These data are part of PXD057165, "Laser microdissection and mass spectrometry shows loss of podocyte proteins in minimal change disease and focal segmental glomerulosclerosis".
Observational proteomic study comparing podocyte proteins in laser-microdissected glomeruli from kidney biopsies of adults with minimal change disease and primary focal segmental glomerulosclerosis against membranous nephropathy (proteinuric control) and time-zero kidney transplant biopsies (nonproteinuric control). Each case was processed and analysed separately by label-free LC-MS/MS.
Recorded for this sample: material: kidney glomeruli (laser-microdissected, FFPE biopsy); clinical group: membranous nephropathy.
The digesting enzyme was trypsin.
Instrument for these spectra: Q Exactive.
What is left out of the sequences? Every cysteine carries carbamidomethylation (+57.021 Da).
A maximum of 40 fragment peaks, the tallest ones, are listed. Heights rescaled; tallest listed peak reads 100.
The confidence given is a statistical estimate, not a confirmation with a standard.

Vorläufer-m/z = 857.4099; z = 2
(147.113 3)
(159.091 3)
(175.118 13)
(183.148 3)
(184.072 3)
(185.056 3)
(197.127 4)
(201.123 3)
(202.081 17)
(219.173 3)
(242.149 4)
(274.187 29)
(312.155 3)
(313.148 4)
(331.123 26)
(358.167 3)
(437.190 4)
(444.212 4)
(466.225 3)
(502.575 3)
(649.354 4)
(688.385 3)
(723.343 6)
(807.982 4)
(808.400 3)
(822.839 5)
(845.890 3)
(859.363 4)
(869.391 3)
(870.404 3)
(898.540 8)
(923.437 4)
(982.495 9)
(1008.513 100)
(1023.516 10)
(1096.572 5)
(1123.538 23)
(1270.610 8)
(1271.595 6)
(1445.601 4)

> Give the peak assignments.
y1: 175.12
b2-H2O: 184.07
b2-NH3: 185.06
b2: 202.08
y2: 274.19
b3: 331.12
b4: 444.21
y8: 1008.51
y9: 1123.54
y10: 1270.61

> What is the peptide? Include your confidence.
NSELFDPFDLFDVR, 99%

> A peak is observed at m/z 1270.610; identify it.
m/z 1270.610 is assigned as y10, that is, the last 10 residues (FDPFDLFDVR), charge 1+.

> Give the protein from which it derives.
Guanine nucleotide exchange factor VAV2 (VAV2, P52735), residues 90 to 103.

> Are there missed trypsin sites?
No, none.

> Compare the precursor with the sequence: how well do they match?
The deviation from the calculated m/z of 857.4096 is +0.4 ppm.